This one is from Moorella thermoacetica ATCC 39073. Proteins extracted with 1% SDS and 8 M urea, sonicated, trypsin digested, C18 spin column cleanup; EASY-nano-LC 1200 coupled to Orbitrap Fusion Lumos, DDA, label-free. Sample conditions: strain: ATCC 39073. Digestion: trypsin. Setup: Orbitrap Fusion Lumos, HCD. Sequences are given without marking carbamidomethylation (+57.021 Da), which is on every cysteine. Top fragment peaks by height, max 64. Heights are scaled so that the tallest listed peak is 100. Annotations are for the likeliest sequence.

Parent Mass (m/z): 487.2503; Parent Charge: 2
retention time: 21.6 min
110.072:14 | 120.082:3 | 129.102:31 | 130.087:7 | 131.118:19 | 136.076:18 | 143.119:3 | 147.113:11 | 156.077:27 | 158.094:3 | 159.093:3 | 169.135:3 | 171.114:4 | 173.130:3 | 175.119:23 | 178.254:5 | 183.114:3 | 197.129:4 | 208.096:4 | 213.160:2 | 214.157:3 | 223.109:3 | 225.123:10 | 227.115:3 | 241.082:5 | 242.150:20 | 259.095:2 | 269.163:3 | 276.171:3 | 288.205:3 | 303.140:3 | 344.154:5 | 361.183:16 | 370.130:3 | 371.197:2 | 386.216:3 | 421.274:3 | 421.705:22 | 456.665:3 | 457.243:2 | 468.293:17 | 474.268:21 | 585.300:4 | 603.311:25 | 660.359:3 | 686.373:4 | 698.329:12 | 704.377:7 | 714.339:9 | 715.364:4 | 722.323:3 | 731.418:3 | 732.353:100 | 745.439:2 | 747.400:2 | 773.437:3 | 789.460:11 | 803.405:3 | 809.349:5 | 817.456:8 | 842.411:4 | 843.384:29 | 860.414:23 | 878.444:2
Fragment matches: int. LG-CO 143.119, y1-NH3+ 158.094, int. LG 171.114, y1+ 175.119, a2+ 214.157, b2-NH3+ 225.123, int. EE-H2O 241.082, b2+ 242.150, int. EE 259.095, y3-NH3+ 344.154, y3+ 361.183, b3+ 371.197, y7-H2O++ 421.705, y4-NH3+ 457.243, y4+ 474.268, y5-H2O+ 585.300, y5+ 603.311, y6-H2O+ 714.339, y6+ 732.353, y7-NH3+ 843.384, y7+ 860.414
Candidates:
- LQEELGER (firm, 99%)
Elemental formula: C40H68N12O16 | Stretches of unproven order: G6-E7